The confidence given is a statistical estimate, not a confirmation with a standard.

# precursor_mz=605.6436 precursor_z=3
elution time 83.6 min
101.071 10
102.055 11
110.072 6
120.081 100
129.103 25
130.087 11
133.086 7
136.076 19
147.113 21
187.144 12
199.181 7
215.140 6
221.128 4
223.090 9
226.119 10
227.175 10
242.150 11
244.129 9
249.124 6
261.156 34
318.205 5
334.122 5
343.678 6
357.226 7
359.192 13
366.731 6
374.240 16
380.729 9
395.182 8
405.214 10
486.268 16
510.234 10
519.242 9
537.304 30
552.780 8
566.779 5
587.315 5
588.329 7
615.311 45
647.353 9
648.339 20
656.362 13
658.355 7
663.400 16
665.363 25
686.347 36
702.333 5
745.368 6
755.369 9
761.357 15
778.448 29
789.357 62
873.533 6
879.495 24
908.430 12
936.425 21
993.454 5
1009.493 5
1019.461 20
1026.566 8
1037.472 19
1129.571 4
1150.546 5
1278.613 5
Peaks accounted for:
* 101.071 = immonium Q
* 102.055 = immonium E
* 120.081 = immonium F
* 129.103 = y1-18
* 130.087 = y1-17
* 136.076 = immonium Y
* 147.113 = y1
* 187.144 = internal-TL-28
* 215.140 = internal-TL
* 221.128 = internal-FT-28
* 242.150 = internal-LQ
* 244.129 = y2-17
* 249.124 = internal-FT
* 261.156 = y2
* 343.678 = b6^2
* 357.226 = b3
* 374.240 = y3
* 395.182 = b7^2
* 405.214 = internal-LQY
* 486.268 = b4
* 510.234 = b9-18^2
* 519.242 = b9^2
* 537.304 = y4
* 566.779 = b10-18^2
* 587.315 = a5
* 615.311 = b5
* 648.339 = y5-17
* 658.355 = a6
* 665.363 = y5
* 686.347 = b6
* 761.357 = a7
* 778.448 = y6
* 789.357 = b7
* 879.495 = y7
* 908.430 = a8
* 936.425 = b8
* 1019.461 = b9-18
* 1026.566 = y8
* 1037.472 = b9
* 1129.571 = y9
* 1278.613 = b11
Peptide: RSIEEACFTLQYLNK (confidence 99%)
Formula: C80H127N21O25S
Theoretical neutral mass: 1813.9033 Da
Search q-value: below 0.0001
Species: Mus musculus
Neutral mass: 1813.909 Da
Residues whose order the peaks leave open: R1-I3

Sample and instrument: The sample derives from Mus musculus. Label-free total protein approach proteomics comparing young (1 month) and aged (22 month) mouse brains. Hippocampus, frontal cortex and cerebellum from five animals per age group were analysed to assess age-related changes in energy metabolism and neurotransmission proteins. Experimental condition: strain: C57BL/10J; extract: SDS lysate, MED FASP LysC and trypsin digest. Proteins were subjected to digestion with trypsin. Spectra were acquired by HCD fragmentation; the instrument was Q Exactive HF.